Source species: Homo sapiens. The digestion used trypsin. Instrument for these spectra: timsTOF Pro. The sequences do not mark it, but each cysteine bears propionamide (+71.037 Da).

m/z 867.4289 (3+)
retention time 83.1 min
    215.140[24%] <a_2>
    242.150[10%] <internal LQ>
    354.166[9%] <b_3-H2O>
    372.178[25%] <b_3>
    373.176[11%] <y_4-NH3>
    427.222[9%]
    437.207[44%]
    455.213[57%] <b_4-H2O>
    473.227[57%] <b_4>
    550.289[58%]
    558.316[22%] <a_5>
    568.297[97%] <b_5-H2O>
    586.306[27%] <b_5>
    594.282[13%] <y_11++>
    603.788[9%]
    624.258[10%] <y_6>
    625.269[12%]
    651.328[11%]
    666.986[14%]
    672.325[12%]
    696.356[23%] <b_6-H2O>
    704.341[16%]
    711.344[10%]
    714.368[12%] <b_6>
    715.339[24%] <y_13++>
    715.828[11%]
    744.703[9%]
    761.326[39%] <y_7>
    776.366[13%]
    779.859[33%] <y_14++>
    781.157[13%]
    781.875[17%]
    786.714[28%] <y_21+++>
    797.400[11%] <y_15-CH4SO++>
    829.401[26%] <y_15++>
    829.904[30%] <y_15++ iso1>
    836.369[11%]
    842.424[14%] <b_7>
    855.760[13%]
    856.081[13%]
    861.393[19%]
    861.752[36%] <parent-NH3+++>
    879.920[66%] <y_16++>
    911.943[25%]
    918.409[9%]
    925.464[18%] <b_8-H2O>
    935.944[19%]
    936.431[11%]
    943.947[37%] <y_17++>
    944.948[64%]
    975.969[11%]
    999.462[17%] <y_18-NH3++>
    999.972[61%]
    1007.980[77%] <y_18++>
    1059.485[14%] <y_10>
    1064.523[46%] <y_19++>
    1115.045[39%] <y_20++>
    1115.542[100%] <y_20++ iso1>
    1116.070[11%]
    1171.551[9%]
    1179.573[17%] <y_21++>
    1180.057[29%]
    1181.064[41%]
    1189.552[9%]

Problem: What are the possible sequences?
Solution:
- ELETLQQTVEELQAQVHSM[Oxidation]DGAK (99%)